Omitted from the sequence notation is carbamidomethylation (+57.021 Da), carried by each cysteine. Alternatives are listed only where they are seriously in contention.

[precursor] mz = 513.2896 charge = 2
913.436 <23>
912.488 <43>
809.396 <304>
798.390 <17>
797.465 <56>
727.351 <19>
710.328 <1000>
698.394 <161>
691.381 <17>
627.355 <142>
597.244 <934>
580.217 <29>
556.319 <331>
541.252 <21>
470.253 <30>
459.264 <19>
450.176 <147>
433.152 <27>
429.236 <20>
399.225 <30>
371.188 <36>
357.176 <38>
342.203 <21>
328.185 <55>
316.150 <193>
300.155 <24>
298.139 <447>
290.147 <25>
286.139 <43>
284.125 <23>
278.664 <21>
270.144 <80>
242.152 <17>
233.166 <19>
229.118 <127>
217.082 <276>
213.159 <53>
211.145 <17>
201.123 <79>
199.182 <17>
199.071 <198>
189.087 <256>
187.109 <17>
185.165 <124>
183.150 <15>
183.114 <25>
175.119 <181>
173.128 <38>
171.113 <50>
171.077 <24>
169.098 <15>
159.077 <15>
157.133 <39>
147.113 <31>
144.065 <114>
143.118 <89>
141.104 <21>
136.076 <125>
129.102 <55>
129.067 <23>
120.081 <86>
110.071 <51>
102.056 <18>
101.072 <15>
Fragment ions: [(175.119, "y1"), (459.264, "y5"), (556.319, "y6"), (278.664, "y6++"), (627.355, "y7"), (698.394, "y8"), (797.465, "y9"), (912.488, "y10"), (229.118, "b2"), (328.185, "b3"), (399.225, "b4"), (470.253, "b5"), (201.123, "a2")]
Best hit: LDVAAPGIGGR (very strong)
Formula: C44H76N14O14 | Theoretical neutral mass: 1024.5665 Da | Error: -1.8 ppm | Matched intensity: 19% | Cleavages seen: 7 of 10 | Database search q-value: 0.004 | Observed mass: 1024.565 Da | Order taken from the database: G7-G10
Further peaks fit a co-eluting peptide: DTVIFCDR/2 at m/z 513.24, with b2 217.082, y2 290.147, b3 316.150, b4 429.236, y3 450.176, y4 597.244, y5 710.328, y6 809.396

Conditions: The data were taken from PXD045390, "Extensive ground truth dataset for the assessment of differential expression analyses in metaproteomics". Proteins were subjected to digestion with trypsin. Acquisition details: instrument Orbitrap Exploris 480, fragmentation HCD.